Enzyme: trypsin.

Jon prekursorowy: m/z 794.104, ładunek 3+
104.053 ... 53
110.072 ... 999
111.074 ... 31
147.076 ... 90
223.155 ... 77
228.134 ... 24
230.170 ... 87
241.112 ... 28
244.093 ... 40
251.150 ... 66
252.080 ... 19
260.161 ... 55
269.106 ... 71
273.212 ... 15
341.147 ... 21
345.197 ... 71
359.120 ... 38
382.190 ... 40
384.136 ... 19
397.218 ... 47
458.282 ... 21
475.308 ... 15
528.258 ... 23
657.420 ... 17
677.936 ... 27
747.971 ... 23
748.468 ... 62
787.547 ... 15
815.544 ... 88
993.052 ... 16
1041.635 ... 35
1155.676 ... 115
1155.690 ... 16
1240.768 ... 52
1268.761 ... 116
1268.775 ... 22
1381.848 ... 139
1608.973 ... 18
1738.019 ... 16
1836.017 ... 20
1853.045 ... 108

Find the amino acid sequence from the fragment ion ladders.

The neutral mass calculated from the precursor m/z 794.104 and charge 3+ is 2379.290 Da.

y series read C-terminus first; origin at water plus a proton (19.018):
y1 147.076: +128.058 = Q
y2 260.161: +113.085 = L/I
y3 397.218: +137.057 = H
y4 528.258: +131.040 = M
From the final y ion to the full peptide (MH+): 1852.04 = a stretch of undetermined residues

Start at 1.007 (a proton) and follow the b series from the N-terminus:
b1 345.197: +344.190 = D with the terminal +229.16
b2 458.282: +113.085 = L/I
b3 815.544: +357.262 = K(+229.16)
b5 1041.635: +226.091 = possibly E + P (order not shown)
b6 1155.676: +114.041 = N
b7 1268.761: +113.085 = L/I
b8 1381.848: +113.087 = L/I
b10 1608.973: +227.125 = possibly A + R, or L/I + N, or Q + V (order not shown)
b11 1738.019: +129.046 = E
b12 1853.045: +115.026 = D

That gives (tmt)-DLK(tmt)<226.091>NLL<227.125>EDMHLQ; these steps do not settle the rest. L is written for L/I.

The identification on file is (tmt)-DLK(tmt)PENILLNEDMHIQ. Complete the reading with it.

PE weighs 226.095, for the gap of 226.091.
LN weighs 227.127, for the gap of 227.125.
Total: 2379.287 Da calculated, 2379.290 Da from the precursor.

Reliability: high, 99%
Fragment annotation:
imm(M): 104.053
imm(H): 110.072
imm(H) 13C: 111.074
y1: 147.076
int(HI-CO): 223.155
int(NI): 228.134
cleaved tag: 230.170
int(MH-CO): 241.112
int(EN): 244.093
int(HI): 251.150
y2: 260.161
int(MH): 269.106
int(PEN): 341.147
b1: 345.197
int(NED): 359.120
int(MHI): 382.190
int(DMH): 384.136
y3: 397.218
b2: 458.282
y4: 528.258
b9++: 747.971
a3: 787.547
b3: 815.544
b5: 1041.635
b6: 1155.676
a7: 1240.768
b7: 1268.761
b8: 1381.848
b10: 1608.973
b11: 1738.019
b12-NH3: 1836.017
b12: 1853.045